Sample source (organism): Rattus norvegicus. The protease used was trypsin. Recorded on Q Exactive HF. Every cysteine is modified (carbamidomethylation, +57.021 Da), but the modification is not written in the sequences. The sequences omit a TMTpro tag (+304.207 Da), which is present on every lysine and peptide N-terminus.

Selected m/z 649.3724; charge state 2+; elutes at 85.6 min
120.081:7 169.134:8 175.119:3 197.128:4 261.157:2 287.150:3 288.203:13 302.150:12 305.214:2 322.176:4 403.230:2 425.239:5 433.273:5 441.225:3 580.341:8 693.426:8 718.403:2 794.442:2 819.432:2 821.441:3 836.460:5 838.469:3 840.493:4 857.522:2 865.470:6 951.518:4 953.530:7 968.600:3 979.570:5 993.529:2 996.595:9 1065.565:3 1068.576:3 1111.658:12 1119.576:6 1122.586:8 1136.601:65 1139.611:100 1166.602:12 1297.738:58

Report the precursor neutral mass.
1296.730 Da, which is the difference m/z − 1.00728 multiplied by 2.

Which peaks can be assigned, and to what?
302.150	y2
718.403	y5
865.470	y6
433.273	b1
580.341	b2
693.426	b3
840.493	b4
996.595	b5
441.225	y3-NH3
979.570	b5-NH3
968.600	a5
1297.738	prec
120.081	Imm-F
305.214	whole tag

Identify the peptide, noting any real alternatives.
QFLFRPW 0.98